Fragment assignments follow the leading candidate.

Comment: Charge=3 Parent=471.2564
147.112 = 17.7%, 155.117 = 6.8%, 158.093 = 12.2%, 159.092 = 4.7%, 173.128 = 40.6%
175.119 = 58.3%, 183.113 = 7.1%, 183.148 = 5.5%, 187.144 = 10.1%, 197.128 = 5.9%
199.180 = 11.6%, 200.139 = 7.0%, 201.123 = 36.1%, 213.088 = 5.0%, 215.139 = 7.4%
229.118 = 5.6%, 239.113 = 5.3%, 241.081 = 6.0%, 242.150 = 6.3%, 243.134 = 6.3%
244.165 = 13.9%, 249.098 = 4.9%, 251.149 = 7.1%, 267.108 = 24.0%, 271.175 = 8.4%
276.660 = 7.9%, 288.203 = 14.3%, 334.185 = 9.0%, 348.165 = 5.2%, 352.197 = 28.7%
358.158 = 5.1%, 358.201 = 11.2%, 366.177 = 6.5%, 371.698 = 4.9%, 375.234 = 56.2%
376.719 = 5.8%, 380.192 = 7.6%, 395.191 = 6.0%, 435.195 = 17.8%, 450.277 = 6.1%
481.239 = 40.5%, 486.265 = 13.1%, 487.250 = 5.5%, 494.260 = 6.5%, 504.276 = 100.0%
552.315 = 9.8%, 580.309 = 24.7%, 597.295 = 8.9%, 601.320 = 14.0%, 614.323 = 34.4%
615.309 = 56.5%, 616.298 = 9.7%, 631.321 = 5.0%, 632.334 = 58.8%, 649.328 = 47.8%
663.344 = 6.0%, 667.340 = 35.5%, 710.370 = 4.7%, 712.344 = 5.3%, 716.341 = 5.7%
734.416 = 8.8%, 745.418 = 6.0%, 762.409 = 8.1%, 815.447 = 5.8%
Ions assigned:
* 147.112 = y1
* 632.334 = y8
* 745.418 = y9
* 580.309 = b5
* 667.340 = b6
* 200.139 = y2-H2O
* 201.123 = y2-NH3
* 614.323 = y8-H2O
* 615.309 = y8-NH3
* 649.328 = b6-H2O
* 762.409 = b7-H2O
* 197.128 = a2
* 552.315 = a5
Leading candidate: (pyro)-QLQNISLAAASGGAK
Certainty: 90%
Share of listed intensity explained: 34%
Bonds covered: 4 of 14
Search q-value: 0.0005
Protein: Cytoplasmic dynein 1 heavy chain 1 (DYNC1H1, Q14204)
Measured neutral mass: 1410.747 Da
Residues the ladder does not order: Q1-I5, A8-A14

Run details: The biological source of the sample is Homo sapiens. The sample: material: cells; extract: streptavidin pull-down of biotinylated proteins. The digest was prepared with trypsin. Instrument for these spectra: Q Exactive HF. Fragment m/z values are singly charged equivalents where a charge could be assigned, and as recorded otherwise.